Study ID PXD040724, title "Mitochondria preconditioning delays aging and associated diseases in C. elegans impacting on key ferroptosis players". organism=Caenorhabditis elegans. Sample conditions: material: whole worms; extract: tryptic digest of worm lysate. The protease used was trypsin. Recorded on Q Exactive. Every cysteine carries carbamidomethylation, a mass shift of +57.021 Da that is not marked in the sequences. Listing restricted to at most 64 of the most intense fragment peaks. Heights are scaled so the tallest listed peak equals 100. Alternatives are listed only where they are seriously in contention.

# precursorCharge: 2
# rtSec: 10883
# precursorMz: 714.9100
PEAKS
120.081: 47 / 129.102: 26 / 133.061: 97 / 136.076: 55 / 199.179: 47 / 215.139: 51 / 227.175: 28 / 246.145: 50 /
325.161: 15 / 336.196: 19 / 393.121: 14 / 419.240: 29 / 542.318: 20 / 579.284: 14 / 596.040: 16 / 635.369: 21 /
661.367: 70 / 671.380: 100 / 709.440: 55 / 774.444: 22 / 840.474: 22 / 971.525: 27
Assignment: VLSELLGQMVIIN - 90%
Modified residues: none; Calculated monoisotopic mass: 1427.8058 Da; Mass error: -0.2 ppm; Protein: Suppressor of aph-1 (sao-1, C6KRN1); Position in protein: 233-245; Organism: Caenorhabditis elegans; Residues the ladder does not order: V1-L5, L6-Q8, V10-I11
Peak labels:
| m/z | ion |
|---|---|
| 133.061 | y1 |
| 246.145 | y2 |
| 971.525 | b9 |
| 840.474 | b8 |
| 542.318 | b5 |